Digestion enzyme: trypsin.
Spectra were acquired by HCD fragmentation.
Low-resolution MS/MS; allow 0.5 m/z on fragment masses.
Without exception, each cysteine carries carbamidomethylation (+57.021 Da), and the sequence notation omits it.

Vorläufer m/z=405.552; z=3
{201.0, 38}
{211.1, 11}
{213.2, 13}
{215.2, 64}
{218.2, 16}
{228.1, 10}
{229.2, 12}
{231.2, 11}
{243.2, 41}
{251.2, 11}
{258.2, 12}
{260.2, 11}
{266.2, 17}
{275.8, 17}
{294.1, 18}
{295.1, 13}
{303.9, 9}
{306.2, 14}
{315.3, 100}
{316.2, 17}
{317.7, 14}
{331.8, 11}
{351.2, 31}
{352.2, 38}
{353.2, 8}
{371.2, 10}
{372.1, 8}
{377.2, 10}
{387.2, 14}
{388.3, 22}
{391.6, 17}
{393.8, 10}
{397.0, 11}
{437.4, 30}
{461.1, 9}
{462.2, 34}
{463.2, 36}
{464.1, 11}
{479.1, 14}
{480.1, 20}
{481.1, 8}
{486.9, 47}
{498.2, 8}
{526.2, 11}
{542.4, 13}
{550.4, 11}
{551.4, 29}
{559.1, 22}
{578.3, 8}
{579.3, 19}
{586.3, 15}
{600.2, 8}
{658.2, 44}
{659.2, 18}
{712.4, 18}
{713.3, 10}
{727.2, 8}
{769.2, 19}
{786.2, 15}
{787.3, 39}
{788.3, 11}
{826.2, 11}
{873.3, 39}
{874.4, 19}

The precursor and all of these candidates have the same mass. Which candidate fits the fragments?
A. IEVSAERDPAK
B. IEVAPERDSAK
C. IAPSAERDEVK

It's A: IEVSAERDPAK. For the b and y ions, the match counts are 12 for A, 8 for B and 2 for C.

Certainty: high, 99%
Peak identities: 215.2 (a2+), 218.2 (y2+), 243.2 (b2+), 315.3 (y3+), 437.4 (y8++), 486.9 (y9++), 551.4 (y10++), 586.3 (y5+), 873.3 (y8+), 874.4 (y8+ 13C)